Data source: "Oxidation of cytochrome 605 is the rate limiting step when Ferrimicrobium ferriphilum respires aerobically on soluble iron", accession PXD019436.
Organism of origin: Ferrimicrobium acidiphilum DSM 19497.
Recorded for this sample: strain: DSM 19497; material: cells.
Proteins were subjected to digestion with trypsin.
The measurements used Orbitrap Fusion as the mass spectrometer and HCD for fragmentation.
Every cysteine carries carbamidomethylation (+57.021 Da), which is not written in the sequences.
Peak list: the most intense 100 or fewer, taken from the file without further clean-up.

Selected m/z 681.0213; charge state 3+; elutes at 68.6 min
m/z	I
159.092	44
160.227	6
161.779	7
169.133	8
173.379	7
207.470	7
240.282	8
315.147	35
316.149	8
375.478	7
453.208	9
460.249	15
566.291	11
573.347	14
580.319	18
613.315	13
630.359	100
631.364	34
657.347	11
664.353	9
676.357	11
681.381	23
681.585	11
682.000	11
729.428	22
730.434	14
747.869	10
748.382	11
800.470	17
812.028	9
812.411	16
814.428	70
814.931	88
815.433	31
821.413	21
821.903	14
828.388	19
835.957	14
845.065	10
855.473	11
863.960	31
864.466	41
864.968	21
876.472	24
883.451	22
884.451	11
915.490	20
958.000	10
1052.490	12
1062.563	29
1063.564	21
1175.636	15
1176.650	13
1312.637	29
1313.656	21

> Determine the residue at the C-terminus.
R (arginine).

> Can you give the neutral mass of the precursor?
2040.042 Da [(m/z − 1.00728) × 3].

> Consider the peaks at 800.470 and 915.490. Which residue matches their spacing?
The interval measures 115.020 and matches aspartate (D), residue mass 115.027.

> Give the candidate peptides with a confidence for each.
GAWVSVEHLFDAVGIDVAR
Estimated probability: 99%

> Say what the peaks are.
[(159.09, "immonium W"), (315.15, "b3"), (316.15, "int. SVE"), (453.21, "int. SVEH"), (460.25, "y4"), (630.36, "y6"), (631.36, "y6 iso1"), (729.43, "y7"), (730.43, "y7 iso1"), (800.47, "y8"), (814.43, "y15²⁺"), (814.93, "y15²⁺ iso1"), (815.43, "y15²⁺ iso2"), (863.96, "y16²⁺"), (864.47, "y16²⁺ iso1"), (864.97, "y16²⁺ iso2"), (915.49, "y9"), (1062.56, "y10"), (1063.56, "y10 iso1"), (1175.64, "y11"), (1176.65, "y11 iso1"), (1312.64, "b12")]